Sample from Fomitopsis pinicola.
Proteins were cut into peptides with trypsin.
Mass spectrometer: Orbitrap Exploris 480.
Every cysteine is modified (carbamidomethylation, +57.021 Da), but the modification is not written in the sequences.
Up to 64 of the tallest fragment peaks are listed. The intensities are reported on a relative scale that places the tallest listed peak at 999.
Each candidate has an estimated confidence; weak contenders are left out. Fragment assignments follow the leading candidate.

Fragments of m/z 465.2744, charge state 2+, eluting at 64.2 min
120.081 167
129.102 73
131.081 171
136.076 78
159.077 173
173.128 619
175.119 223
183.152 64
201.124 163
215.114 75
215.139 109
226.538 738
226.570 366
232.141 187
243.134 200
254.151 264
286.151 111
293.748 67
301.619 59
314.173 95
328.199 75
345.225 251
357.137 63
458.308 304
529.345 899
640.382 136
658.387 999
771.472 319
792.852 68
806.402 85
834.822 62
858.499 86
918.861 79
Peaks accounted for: 175.119: y1 +R | 232.141: y2 +G | 345.225: y3 +L | 458.308: y4 +L | 529.345: y5 +A | 658.387: y6 +E | 771.472: y7 +L | 858.499: y8 +S | 159.077: b2 +AS | 215.114: y2-NH3 | 328.199: y3-NH3 | 640.382: y6-H2O | 254.151: b3-H2O | 131.081: a2 | 173.128: int. SL-CO | 201.124: int. SL | 215.139: int. LE-CO | 243.134: int. LE | 314.173: int. LEA
Rank 1: ASLEALLGR
Estimated confidence: 0.99
Close rivals: -
Mods: none
Precursor error: +0.1 ppm
Share of listed intensity explained: 72%
Bond coverage: 8 of 8
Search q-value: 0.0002
Protein: WW domain-containing protein (FOMPIDRAFT_162140, S8EGH5)
Location: 434-442
Measured neutral mass: 928.534 Da